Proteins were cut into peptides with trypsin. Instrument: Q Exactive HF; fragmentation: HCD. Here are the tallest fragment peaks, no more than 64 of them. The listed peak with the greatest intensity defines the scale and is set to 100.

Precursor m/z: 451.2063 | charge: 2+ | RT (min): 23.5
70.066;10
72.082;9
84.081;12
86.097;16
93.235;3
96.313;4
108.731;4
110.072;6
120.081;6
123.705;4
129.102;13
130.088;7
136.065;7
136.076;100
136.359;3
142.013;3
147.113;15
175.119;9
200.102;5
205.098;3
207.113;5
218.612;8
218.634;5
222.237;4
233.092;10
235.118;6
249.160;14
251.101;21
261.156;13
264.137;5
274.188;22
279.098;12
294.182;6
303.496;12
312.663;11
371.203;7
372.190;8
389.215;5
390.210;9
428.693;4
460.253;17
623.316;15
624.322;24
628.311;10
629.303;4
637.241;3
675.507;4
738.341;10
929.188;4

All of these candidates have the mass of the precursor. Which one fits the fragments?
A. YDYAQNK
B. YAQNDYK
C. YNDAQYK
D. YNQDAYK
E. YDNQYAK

A fits best. Totals of matched b and y ions: 7 for A, 2 for B, 2 for C, 2 for D and 4 for E.

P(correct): 99%
Fragment ions:
Imm-K-NH3 84.081
y1-H2O 129.102
y1-NH3 130.088
Imm-Y 136.076
y1 147.113
int AQ 200.102
a2 251.101
y2 261.156
b2 279.098
y3-H2O 371.203
y3-NH3 372.190
y3 389.215
y4 460.253
y5 623.316
y6 738.341